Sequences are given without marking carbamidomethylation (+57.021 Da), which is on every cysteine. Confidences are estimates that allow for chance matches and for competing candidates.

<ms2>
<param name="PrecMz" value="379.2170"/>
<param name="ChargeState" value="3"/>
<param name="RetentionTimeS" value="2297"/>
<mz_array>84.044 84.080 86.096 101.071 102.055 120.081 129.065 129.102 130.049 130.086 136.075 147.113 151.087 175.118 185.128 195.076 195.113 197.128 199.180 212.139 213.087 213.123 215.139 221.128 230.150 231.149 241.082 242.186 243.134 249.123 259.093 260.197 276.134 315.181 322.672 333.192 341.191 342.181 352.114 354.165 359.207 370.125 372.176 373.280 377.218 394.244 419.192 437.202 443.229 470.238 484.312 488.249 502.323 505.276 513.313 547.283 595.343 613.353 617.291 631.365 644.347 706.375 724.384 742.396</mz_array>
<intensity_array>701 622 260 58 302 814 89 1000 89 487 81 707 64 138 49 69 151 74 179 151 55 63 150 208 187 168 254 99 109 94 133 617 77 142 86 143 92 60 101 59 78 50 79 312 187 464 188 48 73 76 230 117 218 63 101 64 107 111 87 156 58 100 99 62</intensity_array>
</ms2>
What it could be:
#1 KTFQEELLK, probability 99%
PTMs: none
Calculated mass: 1134.6285 Da
Precursor error: +0.6 ppm
Intensity explained: 73%
Bonds covered: 7 of 8
Taxon: Pisum sativum
Precursor neutral mass: 1134.629 Da
Residues whose order the peaks leave open: K1-T2
Ion assignments:
immonium E-H2O 84.044
immonium K-NH3 84.080
immonium L/I 86.096
immonium Q 101.071
immonium E 102.055
immonium F 120.081
y1-H2O 129.102
y1-NH3 130.086
y1 147.113
b2-H2O 212.139
b2-NH3 213.123
int(EL-CO) 215.139
int(TF-CO) 221.128
b2 230.150
int(EE-H2O) 241.082
y2-H2O 242.186
int(EL) 243.134
int(TF) 249.123
int(EE) 259.093
y2 260.197
int(FQ) 276.134
int(EEL-H2O) 354.165
b3-H2O 359.207
int(EEL) 372.176
y3 373.280
b3 377.218
y4-H2O 484.312
b4-NH3 488.249
y4 502.323
b4 505.276
y5-H2O 613.353
b5-NH3 617.291
y5 631.365
y6-NH3 742.396

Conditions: The sample was obtained from Lathyrus oleraceus. The study asks how lipids move from the chloroplast envelope to the thylakoid membrane, testing for direct membrane contacts. Pea chloroplast membranes were split into inner envelope and thylakoid fractions and then separated on continuous sucrose gradients. Serial gradient fractions were profiled by proteomics to find proteins enriched in an intermediate-density membrane population. Conditions of this sample: material: chloroplast membrane fraction; extract: sucrose gradient membrane fraction, in-gel tryptic digest. Proteins were digested with trypsin. MS used: Orbitrap Eclipse.